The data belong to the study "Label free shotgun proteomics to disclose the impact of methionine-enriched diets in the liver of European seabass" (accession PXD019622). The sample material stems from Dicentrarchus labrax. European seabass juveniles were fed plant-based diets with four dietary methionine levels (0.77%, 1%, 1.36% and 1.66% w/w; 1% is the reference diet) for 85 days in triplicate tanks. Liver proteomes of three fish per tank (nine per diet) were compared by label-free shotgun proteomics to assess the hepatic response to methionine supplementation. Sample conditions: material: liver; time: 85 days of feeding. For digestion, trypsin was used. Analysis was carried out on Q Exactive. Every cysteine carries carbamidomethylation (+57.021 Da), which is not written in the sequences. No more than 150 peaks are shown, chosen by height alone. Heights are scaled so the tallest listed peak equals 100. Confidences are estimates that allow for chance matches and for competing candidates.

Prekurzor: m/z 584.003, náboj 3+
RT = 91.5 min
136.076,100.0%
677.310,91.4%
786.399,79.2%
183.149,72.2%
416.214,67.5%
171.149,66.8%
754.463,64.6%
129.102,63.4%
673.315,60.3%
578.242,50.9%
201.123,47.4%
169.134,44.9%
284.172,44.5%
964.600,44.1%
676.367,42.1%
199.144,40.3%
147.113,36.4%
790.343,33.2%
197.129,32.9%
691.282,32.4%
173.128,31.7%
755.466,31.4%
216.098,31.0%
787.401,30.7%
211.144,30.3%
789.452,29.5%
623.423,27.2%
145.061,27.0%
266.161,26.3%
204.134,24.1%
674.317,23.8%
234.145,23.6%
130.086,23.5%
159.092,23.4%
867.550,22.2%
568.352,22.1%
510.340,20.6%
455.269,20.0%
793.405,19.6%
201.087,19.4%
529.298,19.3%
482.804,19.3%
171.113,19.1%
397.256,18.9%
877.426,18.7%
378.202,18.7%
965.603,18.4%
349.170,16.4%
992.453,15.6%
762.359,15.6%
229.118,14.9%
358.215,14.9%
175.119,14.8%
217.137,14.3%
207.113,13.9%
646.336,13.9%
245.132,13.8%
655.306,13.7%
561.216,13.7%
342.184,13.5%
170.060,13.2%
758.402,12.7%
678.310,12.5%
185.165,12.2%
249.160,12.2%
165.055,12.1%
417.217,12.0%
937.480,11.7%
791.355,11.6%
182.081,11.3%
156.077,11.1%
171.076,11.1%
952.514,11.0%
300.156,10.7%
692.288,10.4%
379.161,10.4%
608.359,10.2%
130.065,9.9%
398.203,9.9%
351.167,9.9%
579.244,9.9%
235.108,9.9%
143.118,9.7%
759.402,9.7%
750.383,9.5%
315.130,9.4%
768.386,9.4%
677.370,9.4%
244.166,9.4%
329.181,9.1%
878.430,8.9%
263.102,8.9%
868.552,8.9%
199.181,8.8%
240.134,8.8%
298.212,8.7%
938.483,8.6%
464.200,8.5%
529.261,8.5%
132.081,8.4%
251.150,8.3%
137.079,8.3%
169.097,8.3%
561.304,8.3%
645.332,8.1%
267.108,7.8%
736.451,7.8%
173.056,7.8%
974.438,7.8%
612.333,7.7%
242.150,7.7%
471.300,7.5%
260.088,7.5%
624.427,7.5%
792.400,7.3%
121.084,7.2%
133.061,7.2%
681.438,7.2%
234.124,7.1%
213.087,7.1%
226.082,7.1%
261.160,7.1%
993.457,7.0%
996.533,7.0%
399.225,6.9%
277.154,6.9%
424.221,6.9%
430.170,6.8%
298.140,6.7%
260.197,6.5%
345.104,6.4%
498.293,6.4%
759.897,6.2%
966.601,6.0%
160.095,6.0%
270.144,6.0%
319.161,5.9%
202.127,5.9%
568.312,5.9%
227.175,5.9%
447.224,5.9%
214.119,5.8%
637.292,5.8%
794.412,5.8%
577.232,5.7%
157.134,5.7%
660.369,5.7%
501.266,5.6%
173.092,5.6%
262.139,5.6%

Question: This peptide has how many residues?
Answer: It has 16 residues.

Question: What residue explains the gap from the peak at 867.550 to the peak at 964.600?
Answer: The match is proline (P): gap 97.050, residue mass 97.053.

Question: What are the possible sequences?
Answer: KEAEASGLPIMLIIHK
Confidence: near certain

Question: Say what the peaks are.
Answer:
mz,ion
129.102,y1-H2O
130.086,y1-NH3
147.113,y1
216.098,internal-ASG
240.134,b2-H2O
266.161,y2-H2O
284.172,y2
329.181,b3
342.184,internal-PIM
358.215,internal-IML
397.256,y3
455.269,internal-LPIM
471.300,internal-IMLI
482.804,y8++
498.293,y14+++
501.266,a5
510.340,y4
529.261,b5
568.352,internal-PIMLI
623.423,y5
624.427,y5 iso1
655.306,b7-H2O
673.315,b7
674.317,b7 iso1
681.438,internal-PIMLII
754.463,y6
755.466,y6 iso1
758.402,a8
759.402,a8 iso1
768.386,b8-H2O
786.399,b8
787.401,b8 iso1
867.550,y7
868.552,y7 iso1
964.600,y8
965.603,y8 iso1
966.601,y8 iso2
996.533,b10